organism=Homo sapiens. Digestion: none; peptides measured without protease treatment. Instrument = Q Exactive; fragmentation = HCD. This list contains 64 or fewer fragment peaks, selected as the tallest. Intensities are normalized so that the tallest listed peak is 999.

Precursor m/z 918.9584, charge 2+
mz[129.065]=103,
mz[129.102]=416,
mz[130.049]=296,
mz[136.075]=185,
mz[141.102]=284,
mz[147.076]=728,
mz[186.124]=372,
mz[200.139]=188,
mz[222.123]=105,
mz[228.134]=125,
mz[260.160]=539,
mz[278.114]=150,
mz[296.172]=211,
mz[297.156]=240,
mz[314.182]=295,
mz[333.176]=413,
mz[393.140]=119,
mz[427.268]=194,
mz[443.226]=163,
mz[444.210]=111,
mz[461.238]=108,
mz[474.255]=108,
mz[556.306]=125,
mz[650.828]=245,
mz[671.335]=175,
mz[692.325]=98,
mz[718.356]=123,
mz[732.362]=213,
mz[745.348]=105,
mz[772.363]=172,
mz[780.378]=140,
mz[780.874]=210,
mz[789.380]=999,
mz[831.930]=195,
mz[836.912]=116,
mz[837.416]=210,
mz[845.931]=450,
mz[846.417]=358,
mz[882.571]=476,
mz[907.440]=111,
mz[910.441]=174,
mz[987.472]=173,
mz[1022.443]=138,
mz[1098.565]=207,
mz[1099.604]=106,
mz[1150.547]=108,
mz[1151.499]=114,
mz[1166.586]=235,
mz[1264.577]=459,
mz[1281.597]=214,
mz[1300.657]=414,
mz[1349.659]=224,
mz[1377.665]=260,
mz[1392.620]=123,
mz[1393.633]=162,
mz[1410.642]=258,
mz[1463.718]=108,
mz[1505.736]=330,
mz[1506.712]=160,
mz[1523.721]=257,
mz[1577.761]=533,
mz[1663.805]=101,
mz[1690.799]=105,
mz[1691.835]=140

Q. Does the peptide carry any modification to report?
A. Modifications to report: none.

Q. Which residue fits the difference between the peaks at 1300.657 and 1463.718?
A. A gap of 163.061 fits tyrosine (Y), residue mass 163.063.

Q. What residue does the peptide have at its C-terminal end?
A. Q = glutamine.

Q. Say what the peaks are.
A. y1 +Q 147.076; y2 +I 260.160; y10 1166.586; y11 +D 1281.597; y12 +E 1410.642; y13 +L 1523.721; b2 +GK 186.124; b3 +Q 314.182; b4 +L 427.268; b5 +E 556.306; b6 +D 671.335; b12 1300.657; b12^2+ 650.828; b13 +Y 1463.718; b13^2+ 732.362; b14 +N 1577.761; b14^2+ 789.380; b15^2+ +I 845.931; y1-18 129.065; y1-17 130.049; y11-17 1264.577; y12-18 1392.620; y12-17 1393.633; y13-18 1505.736; y13-17 1506.712; b3-18 296.172; b3-17 297.156; b14-18^2+ 780.378; b14-17^2+ 780.874; b15-18^2+ 836.912; b15-17^2+ 837.416; p-17^2+ 910.441; internal NI-28 200.139; internal NI 228.134; internal YN 278.114; internal DYN 393.140; Imm-Y 136.075

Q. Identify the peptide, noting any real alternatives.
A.
- GKQLEDGRTLSDYNIQ	firm

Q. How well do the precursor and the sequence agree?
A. We calculate m/z 918.9580, so the error is +0.5 ppm.

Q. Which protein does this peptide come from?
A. Ubiquitin-ribosomal protein eL40 fusion protein (UBA52, P62987), residues 47 to 62 (other genes whose proteins hold it: 3).